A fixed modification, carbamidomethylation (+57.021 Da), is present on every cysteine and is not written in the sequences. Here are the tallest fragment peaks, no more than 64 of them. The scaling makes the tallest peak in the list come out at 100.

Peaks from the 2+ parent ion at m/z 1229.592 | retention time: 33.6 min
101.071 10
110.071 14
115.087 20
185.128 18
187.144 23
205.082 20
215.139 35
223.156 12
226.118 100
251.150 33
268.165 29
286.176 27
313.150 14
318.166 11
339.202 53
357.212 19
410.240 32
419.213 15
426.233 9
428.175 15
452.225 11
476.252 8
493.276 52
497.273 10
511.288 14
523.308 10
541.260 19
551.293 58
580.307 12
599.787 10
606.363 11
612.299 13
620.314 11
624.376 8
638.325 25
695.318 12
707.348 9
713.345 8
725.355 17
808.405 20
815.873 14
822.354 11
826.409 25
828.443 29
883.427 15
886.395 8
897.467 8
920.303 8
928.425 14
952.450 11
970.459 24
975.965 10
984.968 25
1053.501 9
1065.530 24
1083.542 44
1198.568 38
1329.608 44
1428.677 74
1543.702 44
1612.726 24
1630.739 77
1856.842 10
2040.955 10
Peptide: HLSNVSSTGSIDMVDSPQLATLAD
Estimated probability: 0.99
PTMs: none
Calculated mass: 2457.1693 Da
Bond coverage: 19 of 23
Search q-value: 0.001
Protein's organism: Homo sapiens
Measured neutral mass: 2457.169 Da
Termini: one end was not made by the enzyme
Order not shown by the fragments: H1-L2, S3-N4, P17-Q18, A23-D24
Ion assignments:
* 205.082 = y_2
* 318.166 = y_3
* 419.213 = y_4
* 828.443 = y_8
* 251.150 = b_2
* 452.225 = b_4
* 551.293 = b_5
* 638.325 = b_6
* 725.355 = b_7
* 826.409 = b_8
* 883.427 = b_9
* 970.459 = b_10
* 1083.542 = b_11
* 1198.568 = b_12
* 599.787 = b_12++
* 1329.608 = b_13
* 1428.677 = b_14
* 1543.702 = b_15
* 1630.739 = b_16
* 815.873 = b_16++
* 928.425 = b_18++
* 984.968 = b_19++
* 897.467 = y_9-H2O
* 620.314 = b_6-H2O
* 707.348 = b_7-H2O
* 952.450 = b_10-H2O
* 1065.530 = b_11-H2O
* 1612.726 = b_16-H2O
* 975.965 = b_19-H2O++
* 223.156 = a_2
* 185.128 = internal LA
* 187.144 = internal TL-CO
* 215.139 = internal TL
* 226.118 = internal PQ
* 268.165 = internal LAT-H2O
* 286.176 = internal LAT
* 313.150 = internal SPQ
* 339.202 = internal PQL
* 357.212 = internal ATLA
* 410.240 = internal PQLA
* 426.233 = internal SPQL
* 428.175 = internal DSPQ
* 511.288 = internal PQLAT
* 101.071 = imm Q
* 110.071 = imm H

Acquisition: The sample analysed here came from Homo sapiens. Sample conditions: material: recombinant tau 0N4R protein; genotype: wild type tau; treatment: PKA then GSK-3beta phosphorylation. The enzyme used for digestion was trypsin. What were the spectra measured on? Q Exactive.